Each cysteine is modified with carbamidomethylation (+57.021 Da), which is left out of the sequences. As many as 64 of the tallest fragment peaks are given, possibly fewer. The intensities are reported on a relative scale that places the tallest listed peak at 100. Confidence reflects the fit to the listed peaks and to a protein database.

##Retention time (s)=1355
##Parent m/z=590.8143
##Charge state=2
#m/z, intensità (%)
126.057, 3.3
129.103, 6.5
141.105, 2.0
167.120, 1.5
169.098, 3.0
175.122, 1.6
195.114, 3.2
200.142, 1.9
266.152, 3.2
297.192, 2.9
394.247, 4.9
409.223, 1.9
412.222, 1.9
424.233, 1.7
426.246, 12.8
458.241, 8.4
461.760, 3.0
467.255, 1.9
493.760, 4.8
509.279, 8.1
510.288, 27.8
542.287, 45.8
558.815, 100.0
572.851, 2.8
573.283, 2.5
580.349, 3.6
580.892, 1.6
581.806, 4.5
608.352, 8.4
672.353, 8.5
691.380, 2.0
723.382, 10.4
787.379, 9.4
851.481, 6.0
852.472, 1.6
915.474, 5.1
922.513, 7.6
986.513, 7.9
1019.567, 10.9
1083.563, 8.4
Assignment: PPAKDVM(ox)PGPR
ID confidence: confident
Modified residues: oxidation on M7
Chemical formula: C51H85N15O15S
Calculated monoisotopic mass: 1179.6070 Da
Matched intensity: 93%
Backbone bonds with an ion: 8 of 10
Organism: Homo sapiens
Observed mass: 1179.614 Da
Peak identities: 558.815 precursor-CH4SO++ | 542.287 y10++ | 510.288 y10-CH4SO++ | 426.246 y4 | 1019.567 y10-CH4SO | 723.382 y7-CH4SO | 787.379 y7 | 672.353 y6 | 458.241 y8++ | 1083.563 y10 | 608.352 y6-CH4SO | 509.279 b5 | 986.513 y9 | 922.513 y9-CH4SO | 851.481 y8-CH4SO | 915.474 y8 | 394.247 b4 | 493.760 y9++ | 581.806 precursor-H2O++ | 195.114 b2 | 266.152 b3 | 169.098 PA internal | 461.760 y9-CH4SO++ | 297.192 PAK internal | 573.283 y5 | 691.380 b7-CH4SO | 409.223 y4-NH3 | 200.142 AK internal | 412.222 PAKD internal | 175.122 y1 | 167.120 a2

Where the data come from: Origin (species): Homo sapiens. Fragmentation was carried out by HCD.